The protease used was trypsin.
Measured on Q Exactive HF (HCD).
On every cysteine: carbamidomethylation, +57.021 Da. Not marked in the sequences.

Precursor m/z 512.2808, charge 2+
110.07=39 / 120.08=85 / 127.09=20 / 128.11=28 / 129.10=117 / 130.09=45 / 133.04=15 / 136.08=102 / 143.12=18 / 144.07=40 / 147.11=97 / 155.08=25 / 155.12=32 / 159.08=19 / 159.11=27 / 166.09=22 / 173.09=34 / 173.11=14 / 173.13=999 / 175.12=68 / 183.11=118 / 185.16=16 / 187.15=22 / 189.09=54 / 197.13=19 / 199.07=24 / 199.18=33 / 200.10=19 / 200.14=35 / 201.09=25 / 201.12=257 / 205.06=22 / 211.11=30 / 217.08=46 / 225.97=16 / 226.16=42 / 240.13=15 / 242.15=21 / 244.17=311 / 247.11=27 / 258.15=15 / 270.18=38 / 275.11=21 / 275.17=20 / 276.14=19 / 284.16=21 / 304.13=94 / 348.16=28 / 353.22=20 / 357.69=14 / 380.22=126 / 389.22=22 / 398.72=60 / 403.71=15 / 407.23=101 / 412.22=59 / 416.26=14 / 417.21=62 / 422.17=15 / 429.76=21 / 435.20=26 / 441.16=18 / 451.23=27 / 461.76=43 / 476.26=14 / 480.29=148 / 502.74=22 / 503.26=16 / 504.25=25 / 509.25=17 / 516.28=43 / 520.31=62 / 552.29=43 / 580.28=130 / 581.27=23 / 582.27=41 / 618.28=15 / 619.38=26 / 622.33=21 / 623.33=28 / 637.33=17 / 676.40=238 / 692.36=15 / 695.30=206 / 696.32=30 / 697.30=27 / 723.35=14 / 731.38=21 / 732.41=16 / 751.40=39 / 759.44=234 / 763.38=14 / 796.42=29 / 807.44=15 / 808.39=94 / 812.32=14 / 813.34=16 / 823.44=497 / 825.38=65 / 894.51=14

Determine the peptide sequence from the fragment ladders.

The precursor m/z of 512.2808 at charge 2+ translates to a neutral mass of 1022.547 Da.

The y series is read from the C-terminus and starts from water plus a proton (19.018):
y1 147.11: +128.09 = K
y2 244.17: +97.06 = P
y3 407.23: +163.06 = Y
y4 520.31: +113.08 = L/I
y5 619.38: +99.07 = V
y6 676.40: +57.02 = G
y7 823.44: +147.04 = M(+15.99)
MH+ exceeds the last y ion by 200.11, corresponding to maybe L/I + S, or T + V; order not shown

Beginning at a proton (1.007), read the b ions from the N-terminus:
b2 201.12: +200.11 = maybe L/I + S, or T + V; order not shown
b3 348.16: +147.04 = M(+15.99)
b? 504.25: +156.09 = maybe R, or G + V; order not shown

So far the sequence reads [gap 200.11]M[Oxidation]GVLYPK, with masses in place of the unread parts. L = Leu or Ile.

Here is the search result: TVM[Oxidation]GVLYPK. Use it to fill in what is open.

200.11 Da is TV, whose residues add up to 200.116.
Total: 1022.547 Da calculated, 1022.547 Da from the precursor.

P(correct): 99%
Marked peaks:
y1 147.11
y2 244.17
y3 407.23
y4 520.31
y5 619.38
y6 676.40
y7 823.44
y7^2 412.22
y8^2 461.76
b2 201.12
b3 348.16
b5 504.25
y1-H2O 129.10
y1-NH3 130.09
y2-H2O 226.16
y3-H2O 389.22
y7-CH4SO 759.44
y7-CH4SO^2 380.22
y7-NH3^2 403.71
y8-CH4SO^2 429.76
b2-H2O 183.11
a2 173.13
internal-M[Oxidation]G 205.06
internal-VM[Oxidation] 247.11
internal-GVL 270.18
internal-VM[Oxidation]G 304.13
internal-M[Oxidation]GVL 417.21
immonium Y 136.08